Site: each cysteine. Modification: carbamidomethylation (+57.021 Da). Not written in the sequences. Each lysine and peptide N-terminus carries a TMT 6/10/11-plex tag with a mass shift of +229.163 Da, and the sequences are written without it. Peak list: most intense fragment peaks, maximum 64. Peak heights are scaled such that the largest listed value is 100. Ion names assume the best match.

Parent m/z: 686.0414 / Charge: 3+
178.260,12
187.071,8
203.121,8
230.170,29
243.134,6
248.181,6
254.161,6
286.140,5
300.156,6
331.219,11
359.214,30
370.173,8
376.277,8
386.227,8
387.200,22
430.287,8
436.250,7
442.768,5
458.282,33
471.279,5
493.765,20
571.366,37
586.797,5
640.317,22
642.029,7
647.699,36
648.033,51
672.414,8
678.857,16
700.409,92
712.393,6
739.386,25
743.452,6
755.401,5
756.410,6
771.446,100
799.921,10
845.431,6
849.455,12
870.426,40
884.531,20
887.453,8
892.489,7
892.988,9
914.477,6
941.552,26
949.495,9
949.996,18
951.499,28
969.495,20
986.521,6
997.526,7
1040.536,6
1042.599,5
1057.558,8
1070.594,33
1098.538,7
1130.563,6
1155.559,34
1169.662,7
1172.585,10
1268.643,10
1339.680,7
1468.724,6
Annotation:
ion	m/z
int GE	187.071
intact tag	230.170
int LE	243.134
int RP	254.161
int GEV	286.140
int LGE	300.156
a1	331.219
b1	359.214
y3-NH3	370.173
y3	387.200
a2	430.287
b2	458.282
y8++	493.765
b3	571.366
y10++	586.797
y5-NH3	640.317
a4	672.414
y12++	678.857
b4	700.409
y6-NH3	739.386
a5	743.452
y6	756.410
b5	771.446
y14++	799.921
y15++	849.455
y7-NH3	870.426
b6	884.531
y7	887.453
b7	941.552
y8-NH3	969.495
y8	986.521
a8	1042.599
b8	1070.594
y9-NH3	1098.538
y10-NH3	1155.559
b9	1169.662
y10	1172.585
y11-NH3	1268.643
y12-NH3	1339.680
y13-NH3	1468.724
Suggested sequence: EVLEALGEVMVNRPRD (confidence 99%)
Chemical formula: C85[13C]4H151N24[15N]O28S | Calculated mass: 2055.0986 Da | Precursor error: +1.8 ppm | Explained intensity: 74% | Backbone bonds with an ion: 11 of 15 | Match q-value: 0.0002 | Stretches of unproven order: V11-R13, P14-D16

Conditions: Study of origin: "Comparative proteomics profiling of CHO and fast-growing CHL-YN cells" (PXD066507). The sample is from Cricetulus griseus. Recorded for this sample: tmt channels: CHO-K1-IgG cells, CHL-YN-IgG cells, lung tissue (triplicates); fraction: 12. Cleaved with trypsin. MS/MS on Orbitrap Fusion Lumos, fragmentation by HCD.